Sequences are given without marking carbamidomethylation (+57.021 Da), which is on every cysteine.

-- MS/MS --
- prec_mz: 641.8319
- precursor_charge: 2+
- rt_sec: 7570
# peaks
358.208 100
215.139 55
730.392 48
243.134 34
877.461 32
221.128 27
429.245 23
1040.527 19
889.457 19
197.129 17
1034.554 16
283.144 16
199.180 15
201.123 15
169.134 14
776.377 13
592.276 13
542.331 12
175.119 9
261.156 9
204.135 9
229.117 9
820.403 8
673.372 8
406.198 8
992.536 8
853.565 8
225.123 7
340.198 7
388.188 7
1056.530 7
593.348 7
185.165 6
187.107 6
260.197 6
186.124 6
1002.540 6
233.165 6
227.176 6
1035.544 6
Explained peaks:
204.135 y2 +GK
261.156 y3 +G
358.208 y4 +P
429.245 y5 +A
542.331 y6 +L
673.372 y7 +M
730.392 y8 +G
877.461 y9 +F
1040.527 y10 +Y
243.134 b2 +EL
406.198 b3 +Y
186.124 y2-H2O
187.107 y2-NH3
340.198 y4-H2O
225.123 b2-H2O
388.188 b3-H2O
592.276 b5-H2O
215.139 a2
Sequences that fit:
1) ELYFGMLAPGGK, 0.90
Mods: none
Chemical formula: C60H91N13O16S
Mass error: +5.1 ppm
Explained intensity: 62%
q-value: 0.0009
Protein: Superoxide dismutase [Fe] (sodB, O67470)
Protein positions: 83-94
Taxon: Aquifex aeolicus
Observed mass: 1281.649 Da
Cleavage: one end was not made by the enzyme
Order taken from the database: E1-L2, G11-K12

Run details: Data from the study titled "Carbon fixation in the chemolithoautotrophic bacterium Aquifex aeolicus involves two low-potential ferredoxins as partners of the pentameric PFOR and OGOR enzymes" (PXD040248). The sample was obtained from Aquifex aeolicus. Sample details: strain: VF5; material: cells; medium: SME mineral medium with thiosulfate under H2/CO2; time: late exponential phase; extract: total protein extract (5% SDS), S-Trap digestion. The digesting enzyme was trypsin. MS/MS on Q Exactive, fragmentation by HCD.